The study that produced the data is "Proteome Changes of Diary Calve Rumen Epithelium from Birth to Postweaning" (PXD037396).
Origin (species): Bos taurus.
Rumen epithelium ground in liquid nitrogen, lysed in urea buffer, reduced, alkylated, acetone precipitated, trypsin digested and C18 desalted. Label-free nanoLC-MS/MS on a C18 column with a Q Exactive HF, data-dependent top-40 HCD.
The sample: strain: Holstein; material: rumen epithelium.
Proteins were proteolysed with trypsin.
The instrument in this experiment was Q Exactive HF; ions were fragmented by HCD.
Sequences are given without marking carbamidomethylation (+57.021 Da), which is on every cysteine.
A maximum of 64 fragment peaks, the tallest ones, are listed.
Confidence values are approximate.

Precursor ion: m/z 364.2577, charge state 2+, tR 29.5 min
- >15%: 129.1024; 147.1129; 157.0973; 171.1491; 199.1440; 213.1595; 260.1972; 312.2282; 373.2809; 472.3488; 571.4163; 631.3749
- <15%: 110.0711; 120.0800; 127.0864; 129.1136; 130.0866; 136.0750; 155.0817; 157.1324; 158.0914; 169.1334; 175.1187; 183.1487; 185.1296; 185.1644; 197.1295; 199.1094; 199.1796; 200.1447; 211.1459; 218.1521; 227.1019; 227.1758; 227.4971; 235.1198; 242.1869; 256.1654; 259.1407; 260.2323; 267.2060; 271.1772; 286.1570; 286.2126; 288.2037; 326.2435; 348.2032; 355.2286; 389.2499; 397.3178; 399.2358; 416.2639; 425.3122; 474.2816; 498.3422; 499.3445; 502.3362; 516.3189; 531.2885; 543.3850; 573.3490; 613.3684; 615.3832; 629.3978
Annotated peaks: y1 = 147.1129; y2 = 260.1972; y3 = 373.2809; y4 = 472.3488; y5 = 571.4163; y5^2 = 286.2126; b2 = 157.0973; b3 = 256.1654; y1-17 = 130.0866; y2-18 = 242.1869; a2 = 129.1024; internal VV-28 = 171.1491; internal VL-28 = 185.1644; internal VV = 199.1440; internal LI-28 = 199.1796; internal VL = 213.1595; internal LI = 227.1758; internal VVL = 312.2282; internal VLI = 326.2435; internal VVLI = 425.3122
Rank 1: GVVVLIK
Confidence in the match: confident
Elemental formula: C35H66N8O8; Theoretical neutral mass: 726.5004 Da; Error: +0.7 ppm; Matched intensity: 74%; Backbone bonds with an ion: 5 of 6; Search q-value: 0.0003; Residues the ladder does not order: G1-V2